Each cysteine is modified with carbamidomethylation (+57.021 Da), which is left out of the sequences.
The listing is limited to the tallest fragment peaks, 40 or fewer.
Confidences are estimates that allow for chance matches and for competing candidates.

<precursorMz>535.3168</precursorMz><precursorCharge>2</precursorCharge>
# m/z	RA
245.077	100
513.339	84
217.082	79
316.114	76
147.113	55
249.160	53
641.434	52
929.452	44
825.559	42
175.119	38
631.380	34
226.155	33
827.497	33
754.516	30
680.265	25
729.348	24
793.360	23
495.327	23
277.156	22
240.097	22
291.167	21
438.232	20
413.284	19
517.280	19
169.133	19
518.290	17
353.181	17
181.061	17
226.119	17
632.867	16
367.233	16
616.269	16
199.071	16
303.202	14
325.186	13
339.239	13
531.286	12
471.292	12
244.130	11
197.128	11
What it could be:
- DEALKPLGVK	99%
Chemical formula: C48H84N12O15
Monoisotopic mass: 1068.6179 Da
Precursor mass error: +1.1 ppm
Matched intensity: 51%
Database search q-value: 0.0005
Protein match: Fatty acid synthase (Fasn, P12785)
Residues: 524-533
Organism: Rattus norvegicus
Precursor neutral mass: 1068.619 Da
Peptide ends: one end was not made by the enzyme
Order not fixed by the main ion series: D1-E2, P6-L7, G8-V9
Ion assignments: 147.11 y1; 303.20 y3; 513.34 y5; 641.43 y6; 754.52 y7; 825.56 y8; 413.28 y8^2; 245.08 b2; 316.11 b3; 217.08 a2; 226.16 int KP; 339.24 int LKP; 367.23 int PLGV

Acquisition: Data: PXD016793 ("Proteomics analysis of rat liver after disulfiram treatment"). The biological material was derived from Rattus norvegicus. The enzyme used for digestion was trypsin. These are HCD spectra acquired on Q Exactive.